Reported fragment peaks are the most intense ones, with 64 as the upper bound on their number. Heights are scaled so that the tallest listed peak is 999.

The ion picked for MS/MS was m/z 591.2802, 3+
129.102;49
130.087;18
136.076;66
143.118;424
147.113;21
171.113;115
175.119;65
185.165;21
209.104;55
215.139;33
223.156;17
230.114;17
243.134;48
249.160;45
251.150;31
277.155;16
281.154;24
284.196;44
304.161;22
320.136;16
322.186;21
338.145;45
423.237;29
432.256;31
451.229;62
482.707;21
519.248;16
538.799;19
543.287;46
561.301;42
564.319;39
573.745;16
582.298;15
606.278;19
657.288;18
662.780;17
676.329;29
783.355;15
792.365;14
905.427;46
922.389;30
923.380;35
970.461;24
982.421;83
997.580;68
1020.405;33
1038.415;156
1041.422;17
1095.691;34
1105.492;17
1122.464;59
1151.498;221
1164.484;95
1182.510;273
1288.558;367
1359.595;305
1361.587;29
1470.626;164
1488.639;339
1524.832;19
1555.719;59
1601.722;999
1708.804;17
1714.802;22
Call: GILEAHLS[Formyl]SC[Carbamidomethyl]DEKER
Probability correct: 0.80
Next best: GILEAHLSS[Formyl]C[Carbamidomethyl]DEKER (0.10)
Positional isomers that this scan does not fully resolve.
Interpreted peaks, taking the likeliest candidate: a2 = 143.118, b2 = 171.113, y1 = 175.119, internal AH = 209.104, internal LE-CO = 215.139, internal HL-CO = 223.156, internal LE = 243.134, internal HL = 251.150, y4++ = 281.154, b3 = 284.196, y2 = 304.161, internal EAH-H2O = 320.136, internal AHL = 322.186, internal EAH = 338.145, y3 = 432.256, internal LEAH = 451.229, y4-H2O = 543.287, y4 = 561.301, b11++ = 606.278, y5 = 676.329, y13-H2O++ = 792.365, y7 = 923.380, y8-H2O = 1020.405, y8 = 1038.415, y9 = 1151.498, y10 = 1288.558, y11 = 1359.595, y12-H2O = 1470.626, y12 = 1488.639, y13 = 1601.722, y14 = 1714.802

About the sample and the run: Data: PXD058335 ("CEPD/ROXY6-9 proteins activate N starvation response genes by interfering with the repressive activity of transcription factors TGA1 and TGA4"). This one is from Arabidopsis thaliana. Proximity labeling (TurboID) was used to identify proteins near the glutaredoxin-like protein ROXY9/CEPD in Arabidopsis roots, to understand how CEPDs activate nitrogen starvation response genes through TGA1/TGA4 transcription factors. Roots from UBQ10:HA2-TurboID-ROXY9 lines (cepd quadruple mutant background) and a UBQ10:HA2-TurboID control line, grown under full-nutrition or full-to-low nitrogen transfer regimes, were biotin-labeled in 4 independent experiments. The sample: strain: Col-0; material: root; treatment: biotin 150 µM, 1 h; extract: streptavidin pull-down of biotinylated proteins. Protease used: trypsin. The instrument was Q Exactive HF. Processing: isotope clusters collapsed and converted to charge 1; other peaks left as measured.